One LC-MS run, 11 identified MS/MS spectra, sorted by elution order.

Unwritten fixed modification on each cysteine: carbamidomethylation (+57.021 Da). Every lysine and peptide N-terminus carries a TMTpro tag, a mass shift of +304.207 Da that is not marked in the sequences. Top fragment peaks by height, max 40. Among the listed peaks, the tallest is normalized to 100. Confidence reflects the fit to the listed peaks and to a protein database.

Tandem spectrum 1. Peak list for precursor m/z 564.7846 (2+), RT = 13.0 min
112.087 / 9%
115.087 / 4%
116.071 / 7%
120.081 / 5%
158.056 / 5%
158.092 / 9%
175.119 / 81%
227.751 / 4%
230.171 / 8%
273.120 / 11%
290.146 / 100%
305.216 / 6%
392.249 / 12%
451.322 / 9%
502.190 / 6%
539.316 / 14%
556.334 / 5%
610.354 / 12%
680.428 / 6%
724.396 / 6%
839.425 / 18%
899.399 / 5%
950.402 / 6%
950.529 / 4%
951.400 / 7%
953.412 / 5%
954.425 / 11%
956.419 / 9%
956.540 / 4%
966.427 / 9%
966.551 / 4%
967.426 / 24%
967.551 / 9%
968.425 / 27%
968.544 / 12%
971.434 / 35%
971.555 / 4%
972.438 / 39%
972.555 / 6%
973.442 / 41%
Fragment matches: y(1) +R 175.119 | y(2) +D 290.146 | b(1) +S 392.249 | b(2) +F 539.316 | b(3) +A 610.354 | b(4) +N 724.396 | b(5) +D 839.425 | y(1)-NH3 158.092 | y(2)-NH3 273.120 | y(4)-NH3 502.190 | immonium R-NH3 112.087 | immonium F 120.081 | whole tag 305.216
Possible identities:
  SFANDDR (prob. 99%)
Mass error: +1.3 ppm

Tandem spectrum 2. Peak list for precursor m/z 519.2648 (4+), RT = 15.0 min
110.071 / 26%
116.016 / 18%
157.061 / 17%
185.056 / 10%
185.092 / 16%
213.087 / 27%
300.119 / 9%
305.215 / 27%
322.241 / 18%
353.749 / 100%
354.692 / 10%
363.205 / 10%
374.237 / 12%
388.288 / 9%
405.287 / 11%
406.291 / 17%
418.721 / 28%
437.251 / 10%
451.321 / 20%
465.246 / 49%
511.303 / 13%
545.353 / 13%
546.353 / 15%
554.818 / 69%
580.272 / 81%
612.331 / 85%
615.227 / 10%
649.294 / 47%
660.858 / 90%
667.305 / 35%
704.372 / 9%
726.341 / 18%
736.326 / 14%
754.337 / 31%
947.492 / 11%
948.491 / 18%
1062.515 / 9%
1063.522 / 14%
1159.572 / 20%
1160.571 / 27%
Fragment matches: y(1) +K 451.321 | y(3)^2 +VR 353.749 | y(6)^2 +AED 511.303 | y(7)^2 +S 554.818 | y(8)^2 +D 612.331 | y(9)^2 +P 660.858 | y(10)^2 +S 704.372 | b(1) +C 465.246 | b(2) +D 580.272 | b(3) +S 667.305 | b(4) +S 754.337 | b(3)-H2O 649.294 | b(4)-H2O 736.326 | a(1) 437.251 | a(4) 726.341 | int(SP) 185.092 | int(PD) 213.087 | int(SPD) 300.119 | int(PDSAED) 615.227 | whole tag 305.215
Possible identities:
  CDSSPDSAEDVRK (prob. 99%)
Mass error: +0.3 ppm

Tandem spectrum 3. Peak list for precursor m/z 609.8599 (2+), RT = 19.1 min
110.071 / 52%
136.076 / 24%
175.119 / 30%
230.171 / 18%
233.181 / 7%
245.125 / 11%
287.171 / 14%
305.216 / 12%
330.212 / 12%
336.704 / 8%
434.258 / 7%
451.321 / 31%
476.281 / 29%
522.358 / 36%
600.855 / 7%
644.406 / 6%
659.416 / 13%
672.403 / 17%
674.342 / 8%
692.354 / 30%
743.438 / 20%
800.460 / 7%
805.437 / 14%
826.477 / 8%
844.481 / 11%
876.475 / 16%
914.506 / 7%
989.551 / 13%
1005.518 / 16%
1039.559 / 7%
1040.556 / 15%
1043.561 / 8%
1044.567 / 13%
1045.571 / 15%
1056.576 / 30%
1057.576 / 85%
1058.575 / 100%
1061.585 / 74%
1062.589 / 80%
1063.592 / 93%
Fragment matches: y(1) +R 175.119 | y(8) 800.460 | b(3) +GGG 476.281 | b(5) +PV 672.403 | b(6) +A 743.438 | b(7) +T 844.481 | y(2)-NH3 245.125 | b(7)-H2O 826.477 | a(5) 644.406 | precursor-H2O^2 600.855 | whole tag 305.216
Possible identities:
  GGGPVATLSR (prob. 90%)
Mass error: -0.0 ppm
Further peaks fit a co-eluting peptide: EGGGSLAEYHAK (3+), giving y(1) 451.321 | y(2) 522.358 | y(3) 659.416 | b(5) 692.354 | b(6) 805.437 | b(7) 876.475 | b(8) 1005.518

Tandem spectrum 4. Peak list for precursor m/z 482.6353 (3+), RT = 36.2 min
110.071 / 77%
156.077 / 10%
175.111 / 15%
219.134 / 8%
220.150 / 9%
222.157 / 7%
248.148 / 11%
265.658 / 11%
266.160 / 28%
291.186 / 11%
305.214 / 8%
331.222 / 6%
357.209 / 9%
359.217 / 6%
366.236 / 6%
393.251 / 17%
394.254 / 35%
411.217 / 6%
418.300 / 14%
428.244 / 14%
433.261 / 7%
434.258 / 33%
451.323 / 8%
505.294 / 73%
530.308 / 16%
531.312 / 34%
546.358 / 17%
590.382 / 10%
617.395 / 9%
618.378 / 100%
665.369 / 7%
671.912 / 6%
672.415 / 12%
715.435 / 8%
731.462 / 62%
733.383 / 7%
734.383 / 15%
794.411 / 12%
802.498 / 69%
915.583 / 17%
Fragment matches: y(1) +K 451.323 | y(3) +TY 715.435 | b(1) +E 434.258 | b(2) +A 505.294 | b(3) +L 618.378 | b(4) +L 731.462 | a(3) 590.382 | whole tag 305.214
Possible identities:
  EALLTYK (prob. 90%)
Mass error: +3.7 ppm

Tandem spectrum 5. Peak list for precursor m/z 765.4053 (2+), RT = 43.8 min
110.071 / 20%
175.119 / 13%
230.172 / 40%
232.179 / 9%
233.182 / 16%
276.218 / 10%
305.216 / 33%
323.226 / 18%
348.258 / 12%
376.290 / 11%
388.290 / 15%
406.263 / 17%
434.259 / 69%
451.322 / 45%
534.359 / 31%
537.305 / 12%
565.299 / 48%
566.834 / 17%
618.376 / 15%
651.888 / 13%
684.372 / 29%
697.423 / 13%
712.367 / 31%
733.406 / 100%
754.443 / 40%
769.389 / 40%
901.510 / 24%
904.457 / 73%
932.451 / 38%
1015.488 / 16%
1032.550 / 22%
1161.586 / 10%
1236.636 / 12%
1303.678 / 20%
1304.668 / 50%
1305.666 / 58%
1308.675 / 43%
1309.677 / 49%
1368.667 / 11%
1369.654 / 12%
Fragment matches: y(1) +K 451.322 | b(1) +E 434.259 | b(2) +M 565.299 | b(3) +F 712.367 | b(4) +G 769.389 | b(5) +Y 932.451 | y(2)-CH4SO 534.359 | y(3)-CH4SO 697.423 | y(4)-CH4SO 754.443 | y(5)-CH4SO 901.510 | y(6)-CH4SO 1032.550 | b(6)-CH4SO 1015.488 | a(1) 406.263 | a(2) 537.305 | a(3) 684.372 | a(5) 904.457 | precursor-CH4SO^2 733.406 | whole tag 305.216
Possible identities:
  EMFGYM[Oxidation]K (prob. 99%)
Mass error: +3.0 ppm

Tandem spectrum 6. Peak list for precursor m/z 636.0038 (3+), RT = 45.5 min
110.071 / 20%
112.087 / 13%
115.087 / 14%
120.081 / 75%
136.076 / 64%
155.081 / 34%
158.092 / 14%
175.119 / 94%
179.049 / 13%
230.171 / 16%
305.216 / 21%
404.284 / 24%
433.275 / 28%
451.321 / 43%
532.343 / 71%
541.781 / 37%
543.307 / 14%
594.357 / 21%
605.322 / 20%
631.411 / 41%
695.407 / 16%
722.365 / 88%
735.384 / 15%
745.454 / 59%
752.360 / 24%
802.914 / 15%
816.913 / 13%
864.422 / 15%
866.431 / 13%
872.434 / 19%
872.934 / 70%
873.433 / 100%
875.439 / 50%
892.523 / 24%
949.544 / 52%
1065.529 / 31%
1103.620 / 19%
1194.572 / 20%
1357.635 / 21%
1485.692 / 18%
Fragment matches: y(1) +R 175.119 | y(6) 722.365 | y(9)^2 +GFR 541.781 | b(1) +V 404.284 | b(2) +Q 532.343 | b(3) +Y 695.407 | b(10)^2 735.384 | b(11)^2 +Y 816.913 | y(1)-NH3 158.092 | y(9)-NH3 1065.529 | y(10)-NH3 1194.572 | y(11)-NH3 1357.635 | y(12)-NH3 1485.692 | int(PG) 155.081 | immonium R-NH3 112.087 | immonium F 120.081 | immonium Y 136.076 | whole tag 305.216
Possible identities:
  VQYEGFRPGMYVR (prob. 99%)
Mass error: +0.2 ppm

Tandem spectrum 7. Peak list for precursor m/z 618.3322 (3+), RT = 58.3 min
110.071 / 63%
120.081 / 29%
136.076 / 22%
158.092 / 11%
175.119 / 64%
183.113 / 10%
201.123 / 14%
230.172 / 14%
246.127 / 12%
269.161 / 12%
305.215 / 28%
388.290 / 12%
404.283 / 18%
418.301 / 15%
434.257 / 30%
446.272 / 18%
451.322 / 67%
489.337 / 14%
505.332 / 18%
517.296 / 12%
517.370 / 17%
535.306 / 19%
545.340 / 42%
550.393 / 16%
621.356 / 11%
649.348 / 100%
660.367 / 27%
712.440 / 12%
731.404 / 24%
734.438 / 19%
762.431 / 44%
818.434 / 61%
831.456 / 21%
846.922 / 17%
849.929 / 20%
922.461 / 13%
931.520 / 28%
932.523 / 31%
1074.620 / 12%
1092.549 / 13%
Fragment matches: y(1) +R 175.119 | y(4) +SLA 446.272 | y(5) +V 545.340 | y(6) +D 660.367 | y(7) +A 731.404 | y(8) +S 818.434 | y(9) +L 931.520 | b(1) +E 434.257 | b(2) +T 535.306 | b(3) +N 649.348 | b(4) +L 762.431 | b(5) +C 922.461 | y(1)-NH3 158.092 | b(2)-H2O 517.296 | a(3) 621.356 | a(4) 734.438 | int(LS-H2O) 183.113 | int(LS) 201.123 | whole tag 305.215 | y(9) isotope 932.523
Possible identities:
  ETNLCLSADVSLAR (prob. 99%)
Mass error: +3.4 ppm

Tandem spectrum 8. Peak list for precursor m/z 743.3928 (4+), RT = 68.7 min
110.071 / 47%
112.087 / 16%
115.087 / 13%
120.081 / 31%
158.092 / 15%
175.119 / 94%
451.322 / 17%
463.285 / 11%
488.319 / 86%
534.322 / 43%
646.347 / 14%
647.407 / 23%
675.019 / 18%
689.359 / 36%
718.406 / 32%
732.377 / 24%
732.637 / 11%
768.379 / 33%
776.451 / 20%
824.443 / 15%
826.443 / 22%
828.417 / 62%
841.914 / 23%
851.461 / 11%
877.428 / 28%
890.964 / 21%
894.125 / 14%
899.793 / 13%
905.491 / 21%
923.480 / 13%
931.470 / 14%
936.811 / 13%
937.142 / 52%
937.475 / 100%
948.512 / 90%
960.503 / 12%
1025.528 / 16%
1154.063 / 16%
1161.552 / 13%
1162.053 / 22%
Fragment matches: y(1) +R 175.119 | y(4) +LTV 488.319 | y(7) +TFD 851.461 | y(8) +P 948.512 | y(12)^2 718.406 | y(14)^2 +SE 826.443 | y(15)^2 +E 890.964 | y(16)^3 +R 646.347 | y(17)^3 +E 689.359 | y(18)^3 +E 732.377 | b(2) +SA 463.285 | b(3) +A 534.322 | b(4) +I 647.407 | b(5) +E 776.451 | b(6) +E 905.491 | b(11)^2 768.379 | b(12)^2 +F 841.914 | b(13)^2 +A 877.428 | b(15)^3 +LR 675.019 | b(19)^3 828.417 | b(21)^3 +LT 899.793 | y(1)-NH3 158.092 | y(16)-NH3^2 960.503 | y(19)-NH3^2 1154.063 | immonium R-NH3 112.087 | immonium F 120.081
Possible identities:
  SAAIEEERESEFALRPTFDLTVR (prob. 99%)
Mass error: +0.1 ppm

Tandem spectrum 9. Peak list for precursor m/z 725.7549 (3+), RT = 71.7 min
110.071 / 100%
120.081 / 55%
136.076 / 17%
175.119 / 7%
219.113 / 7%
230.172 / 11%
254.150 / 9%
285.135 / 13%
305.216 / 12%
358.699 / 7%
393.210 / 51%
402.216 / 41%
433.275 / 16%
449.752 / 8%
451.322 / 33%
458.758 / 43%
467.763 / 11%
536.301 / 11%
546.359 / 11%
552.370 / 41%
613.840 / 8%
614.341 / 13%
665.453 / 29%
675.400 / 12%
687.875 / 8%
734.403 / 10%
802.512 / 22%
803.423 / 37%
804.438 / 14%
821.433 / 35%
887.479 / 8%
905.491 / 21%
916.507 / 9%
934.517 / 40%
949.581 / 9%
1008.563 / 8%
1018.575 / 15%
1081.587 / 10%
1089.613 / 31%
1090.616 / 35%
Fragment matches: y(1) +K 451.322 | y(2) +T 552.370 | y(3) +L 665.453 | y(4) +H 802.512 | y(5) +F 949.581 | b(1) +Q 433.275 | b(2) +I 546.359 | b(3) +E 675.400 | b(4) +E 804.438 | b(5) +T 905.491 | b(6) +L 1018.575 | b(7) +A 1089.613 | b(8)^2 +H 613.840 | b(5)-H2O 887.479 | int(HF) 285.135 | immonium H 110.071 | immonium F 120.081 | whole tag 305.216 | b(7) isotope 1090.616
Possible identities:
  QIEETLAHFHLTK (prob. 99%)
Mass error: +3.9 ppm

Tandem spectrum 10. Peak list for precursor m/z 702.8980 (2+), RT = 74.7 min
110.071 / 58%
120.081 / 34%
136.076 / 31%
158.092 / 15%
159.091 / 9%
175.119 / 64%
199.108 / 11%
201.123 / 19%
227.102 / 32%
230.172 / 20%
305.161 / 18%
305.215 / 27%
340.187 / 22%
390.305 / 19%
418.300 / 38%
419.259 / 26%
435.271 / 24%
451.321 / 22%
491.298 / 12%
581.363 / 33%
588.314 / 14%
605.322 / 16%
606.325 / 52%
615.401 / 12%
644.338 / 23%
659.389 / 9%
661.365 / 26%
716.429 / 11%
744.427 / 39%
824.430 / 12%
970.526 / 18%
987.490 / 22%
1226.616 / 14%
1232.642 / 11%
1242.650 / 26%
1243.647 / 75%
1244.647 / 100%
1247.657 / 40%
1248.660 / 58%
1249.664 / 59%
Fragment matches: y(1) +R 175.119 | y(3) +IF 435.271 | y(5) +PE 661.365 | y(6) +Y 824.430 | y(7) +Y 987.490 | b(1) +L 418.300 | b(2) +Y 581.363 | b(3) +Y 744.427 | b(5) +PE 970.526 | y(1)-NH3 158.092 | y(2)-NH3 305.161 | y(5)-NH3 644.338 | a(1) 390.305 | a(3) 716.429 | int(PEI) 340.187 | immonium F 120.081 | immonium Y 136.076 | whole tag 305.215
Possible identities:
  LYYPEIFR (prob. 99%)
Mass error: +2.9 ppm

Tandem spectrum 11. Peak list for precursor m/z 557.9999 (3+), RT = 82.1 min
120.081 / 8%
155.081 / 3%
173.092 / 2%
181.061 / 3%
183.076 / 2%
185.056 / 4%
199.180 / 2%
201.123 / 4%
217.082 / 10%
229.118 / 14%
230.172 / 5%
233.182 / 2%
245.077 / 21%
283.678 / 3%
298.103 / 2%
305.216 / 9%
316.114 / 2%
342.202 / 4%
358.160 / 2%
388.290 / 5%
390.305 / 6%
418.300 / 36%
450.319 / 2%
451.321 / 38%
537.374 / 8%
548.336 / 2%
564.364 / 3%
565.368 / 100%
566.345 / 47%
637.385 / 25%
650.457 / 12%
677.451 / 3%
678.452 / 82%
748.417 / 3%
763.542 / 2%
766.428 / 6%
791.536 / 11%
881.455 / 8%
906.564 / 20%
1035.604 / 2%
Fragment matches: y(1) +K 451.321 | y(2) +D 566.345 | y(2)^2 283.678 | y(3) +A 637.385 | y(4) +E 766.428 | y(5) +D 881.455 | b(1) +L 418.300 | b(2) +F 565.368 | b(3) +I 678.452 | b(4) +L 791.536 | b(5) +D 906.564 | b(6) +E 1035.604 | y(2)-H2O 548.336 | y(4)-H2O 748.417 | a(1) 390.305 | a(2) 537.374 | a(3) 650.457 | a(4) 763.542 | int(LD-CO) 201.123 | int(DE-CO) 217.082 | int(LD) 229.118 | int(DE) 245.077 | int(DEA-H2O) 298.103 | int(DEA) 316.114 | int(ILD) 342.202 | int(LDE) 358.160 | immonium F 120.081 | whole tag 305.216
Possible identities:
  LFILDEADK (prob. 99%)
Mass error: +2.3 ppm

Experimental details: Organism: Homo sapiens. Conditions of this sample: material: cells. Proteolysis: trypsin. Fragmentation method: HCD.